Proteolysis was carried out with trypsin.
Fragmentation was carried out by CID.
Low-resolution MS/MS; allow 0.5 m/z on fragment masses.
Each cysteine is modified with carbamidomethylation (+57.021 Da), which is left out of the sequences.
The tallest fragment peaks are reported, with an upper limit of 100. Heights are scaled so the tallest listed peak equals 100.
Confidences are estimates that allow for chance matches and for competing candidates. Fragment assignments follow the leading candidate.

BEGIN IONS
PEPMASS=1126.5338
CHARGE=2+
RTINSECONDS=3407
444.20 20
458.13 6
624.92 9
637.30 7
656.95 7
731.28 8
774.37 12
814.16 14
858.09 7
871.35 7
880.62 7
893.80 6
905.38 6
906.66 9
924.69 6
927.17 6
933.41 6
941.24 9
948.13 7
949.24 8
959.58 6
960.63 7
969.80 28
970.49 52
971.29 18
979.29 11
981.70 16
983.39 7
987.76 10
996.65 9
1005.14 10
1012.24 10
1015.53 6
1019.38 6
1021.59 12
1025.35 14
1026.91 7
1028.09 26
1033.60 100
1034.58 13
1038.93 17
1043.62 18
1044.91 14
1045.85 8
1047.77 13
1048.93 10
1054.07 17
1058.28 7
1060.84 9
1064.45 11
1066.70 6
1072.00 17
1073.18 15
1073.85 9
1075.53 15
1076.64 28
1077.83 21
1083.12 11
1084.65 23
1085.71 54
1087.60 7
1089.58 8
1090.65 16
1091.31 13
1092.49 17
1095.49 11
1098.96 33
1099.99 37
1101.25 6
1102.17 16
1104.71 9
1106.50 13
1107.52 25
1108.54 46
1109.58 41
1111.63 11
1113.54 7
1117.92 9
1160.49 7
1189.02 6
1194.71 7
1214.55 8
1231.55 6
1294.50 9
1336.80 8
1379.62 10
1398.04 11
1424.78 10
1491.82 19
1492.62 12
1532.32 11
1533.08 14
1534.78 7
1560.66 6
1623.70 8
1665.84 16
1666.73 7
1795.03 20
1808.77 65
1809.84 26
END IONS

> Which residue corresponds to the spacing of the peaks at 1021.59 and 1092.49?
Gap: 70.90 | Match: alanine (A) | Residue mass: 71.04

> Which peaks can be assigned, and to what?
- 444.20: y(4)
- 774.37: y(7) +SQD
- 1089.58: y(10) +MLA
- 1160.49: y(11) +A
- 1231.55: y(12) +A
- 1491.82: y(14) +PY
- 1665.84: y(16) +SS
- 1795.03: y(17) +E
- 1033.60: y(19)^2 +RD
- 1091.31: y(20)^2 +D
- 458.13: b(4)
- 1021.59: b(9)
- 1092.49: b(10) +A
- 1294.50: b(12) +AM
- 1808.77: b(17)
- 1214.55: y(12)-NH3
- 1075.53: b(10)-NH3
- 1064.45: a(10)
- 1379.62: a(13)
- 1492.62: y(14) iso1
- 1666.73: y(16) iso1
- 1809.84: b(17) iso1

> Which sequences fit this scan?
ADRDESSPYAAMLASQDVAVR - 99%

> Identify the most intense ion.
The ion y(19)^2 accounts for m/z 1033.60: the last 19 residues (RDESSPYAAMLASQDVAVR), charge 2+.